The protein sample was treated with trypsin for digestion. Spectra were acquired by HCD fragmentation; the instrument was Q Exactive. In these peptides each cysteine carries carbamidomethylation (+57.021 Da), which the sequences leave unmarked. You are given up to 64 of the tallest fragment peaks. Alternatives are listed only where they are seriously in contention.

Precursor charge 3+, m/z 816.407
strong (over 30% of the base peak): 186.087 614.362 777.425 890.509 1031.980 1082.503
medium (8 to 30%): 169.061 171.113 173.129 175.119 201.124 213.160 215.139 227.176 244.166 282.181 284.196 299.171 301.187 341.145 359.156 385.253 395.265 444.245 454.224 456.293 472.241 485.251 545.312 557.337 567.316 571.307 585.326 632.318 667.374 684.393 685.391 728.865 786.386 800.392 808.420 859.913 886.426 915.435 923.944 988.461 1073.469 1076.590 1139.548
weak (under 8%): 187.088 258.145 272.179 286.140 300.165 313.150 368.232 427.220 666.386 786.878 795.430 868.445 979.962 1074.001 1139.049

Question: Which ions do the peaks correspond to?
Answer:
777.425: y7
614.362: y6
186.087: b2
890.509: y8
385.253: y3
299.171: b3
557.337: y5
175.119: y1
169.061: b2-NH3
456.293: y4
282.181: int. API
1076.590: y9
485.251: b4
258.145: int. LSG
368.232: y3-NH3

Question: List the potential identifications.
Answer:
  GQIWSLSGEQGNNWLYGTAPIR [confident, 99%]

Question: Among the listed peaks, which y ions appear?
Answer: y1, y3, y4, y5, y6, y7, y8 and y9.